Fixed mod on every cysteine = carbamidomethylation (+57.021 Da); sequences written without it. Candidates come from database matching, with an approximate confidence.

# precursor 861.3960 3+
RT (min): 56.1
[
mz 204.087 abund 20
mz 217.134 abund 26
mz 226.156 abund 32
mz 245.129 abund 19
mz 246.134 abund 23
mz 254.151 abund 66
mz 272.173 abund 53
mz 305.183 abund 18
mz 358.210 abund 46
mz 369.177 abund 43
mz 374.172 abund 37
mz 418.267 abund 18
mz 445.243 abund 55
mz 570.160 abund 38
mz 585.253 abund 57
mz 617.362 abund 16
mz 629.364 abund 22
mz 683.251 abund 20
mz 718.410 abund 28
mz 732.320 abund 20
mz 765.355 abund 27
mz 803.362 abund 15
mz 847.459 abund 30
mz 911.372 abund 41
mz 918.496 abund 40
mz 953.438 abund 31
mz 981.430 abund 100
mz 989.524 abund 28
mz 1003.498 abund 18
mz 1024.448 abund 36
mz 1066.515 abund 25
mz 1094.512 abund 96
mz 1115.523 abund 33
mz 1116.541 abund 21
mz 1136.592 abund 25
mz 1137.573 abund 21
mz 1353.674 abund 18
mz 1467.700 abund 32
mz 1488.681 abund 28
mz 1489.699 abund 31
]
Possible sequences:
- RYQTTDSELPFEYCYALSPNK [0.90]
Molecular formula: C115H168N28O38S
Calculated mass: 2581.1795 Da
Error: -5.2 ppm
Intensity explained: 37%
Neutral mass: 2581.166 Da
Residues whose order the peaks leave open: R1-D6, S7-E8, P10-E12, Y13-Y15, A16-L17, P19-K21
Labelled peaks: y3+ (358.21), b6-H2O++ (374.17), y4+ (445.24), y6+ (629.36), b6+ (765.36), a8+ (953.44), b8+ (981.43), a9+ (1066.52), b9+ (1094.51), y9+ (1115.52), y12+ (1488.68)

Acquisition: Experimental condition: organism: Arabidopsis thaliana; strain: Columbia; material: submerged culture medium; genotype: wild type; medium: B5 liquid medium with 1% sucrose; extract: Lys-C/trypsin digest. The proteins had been digested by trypsin. Recorded with HCD fragmentation (instrument: Q Exactive).